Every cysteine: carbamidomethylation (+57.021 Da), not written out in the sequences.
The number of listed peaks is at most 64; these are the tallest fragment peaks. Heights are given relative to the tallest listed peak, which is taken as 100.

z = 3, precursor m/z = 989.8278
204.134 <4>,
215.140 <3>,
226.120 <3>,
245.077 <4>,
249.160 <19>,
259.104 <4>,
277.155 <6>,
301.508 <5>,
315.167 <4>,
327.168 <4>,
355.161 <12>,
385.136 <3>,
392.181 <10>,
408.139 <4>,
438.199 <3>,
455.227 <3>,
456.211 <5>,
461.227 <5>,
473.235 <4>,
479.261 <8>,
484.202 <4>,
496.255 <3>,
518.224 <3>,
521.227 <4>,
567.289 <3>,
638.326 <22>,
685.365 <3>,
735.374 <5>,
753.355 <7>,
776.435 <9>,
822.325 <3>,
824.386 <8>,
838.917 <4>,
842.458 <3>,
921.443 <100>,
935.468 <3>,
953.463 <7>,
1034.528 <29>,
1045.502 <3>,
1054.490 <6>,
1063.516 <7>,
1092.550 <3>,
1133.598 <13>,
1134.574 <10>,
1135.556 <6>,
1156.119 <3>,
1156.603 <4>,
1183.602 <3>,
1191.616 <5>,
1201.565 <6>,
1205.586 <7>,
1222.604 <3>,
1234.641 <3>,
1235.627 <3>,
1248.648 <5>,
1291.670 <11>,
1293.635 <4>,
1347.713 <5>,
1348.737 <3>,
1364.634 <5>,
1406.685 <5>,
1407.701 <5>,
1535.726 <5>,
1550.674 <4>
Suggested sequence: LYDEWDKLAAKVEDGTVLPADAAAYSR - confident, 99%
Calculated monoisotopic mass: 2966.4662 Da | Precursor mass error: -1.5 ppm | Explained intensity: 63% | Backbone bonds with an ion: 18 of 26 | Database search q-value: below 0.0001 | Precursor neutral mass: 2966.462 Da
Fragment assignments: internal-DE (245.077), a2 (249.160), b2 (277.155), internal-PADA (355.161), b3 (392.181), internal-YDE (408.139), y9^2+ (461.227), y4 (496.255), b4 (521.227), y5 (567.289), y6 (638.326), y7 (753.355), b6 (822.325), y8 (824.386), b14^2+ (838.917), y9 (921.443), y10 (1034.528), b8-H2O (1045.502), b8 (1063.516), y11 (1133.598), b10 (1205.586), y12 (1234.641), y13 (1291.670), y14 (1406.685), y15 (1535.726)

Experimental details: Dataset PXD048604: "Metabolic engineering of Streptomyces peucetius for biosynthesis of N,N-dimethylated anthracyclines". The sample was prepared from Streptomyces peucetius subsp. caesius. Cleaved with trypsin. Data were collected with HCD fragmentation on Q Exactive HF.